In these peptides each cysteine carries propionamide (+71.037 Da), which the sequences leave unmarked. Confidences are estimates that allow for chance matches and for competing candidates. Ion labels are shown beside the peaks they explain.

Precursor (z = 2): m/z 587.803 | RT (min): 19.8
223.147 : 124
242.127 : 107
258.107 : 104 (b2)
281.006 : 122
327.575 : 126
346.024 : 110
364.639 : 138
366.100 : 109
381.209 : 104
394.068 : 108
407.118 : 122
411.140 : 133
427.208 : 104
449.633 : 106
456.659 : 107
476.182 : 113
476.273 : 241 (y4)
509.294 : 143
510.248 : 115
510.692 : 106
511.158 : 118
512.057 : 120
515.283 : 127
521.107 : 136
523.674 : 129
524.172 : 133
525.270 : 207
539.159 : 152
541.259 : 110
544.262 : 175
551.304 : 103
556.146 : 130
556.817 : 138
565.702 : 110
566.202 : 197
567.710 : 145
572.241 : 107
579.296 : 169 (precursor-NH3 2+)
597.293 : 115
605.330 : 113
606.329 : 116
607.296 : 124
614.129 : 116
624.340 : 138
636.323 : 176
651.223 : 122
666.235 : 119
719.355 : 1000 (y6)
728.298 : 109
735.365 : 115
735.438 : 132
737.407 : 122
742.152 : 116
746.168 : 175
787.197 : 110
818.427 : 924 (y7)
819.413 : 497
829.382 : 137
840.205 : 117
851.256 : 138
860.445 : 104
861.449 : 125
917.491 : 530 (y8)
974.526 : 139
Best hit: EQVVNETVEK
How sure: fairly high, 90%
PTMs: none | Theoretical neutral mass: 1173.5877 Da | Intensity explained: 28% | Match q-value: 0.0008

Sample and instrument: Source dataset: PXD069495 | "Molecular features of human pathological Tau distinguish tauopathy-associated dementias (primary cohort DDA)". The sample was prepared from Homo sapiens. The sample: material: cerebral cortex; clinical group: Alzheimer disease; extract: sarkosyl-insoluble fraction. Proteolysis was carried out with trypsin. Instrument = timsTOF Pro.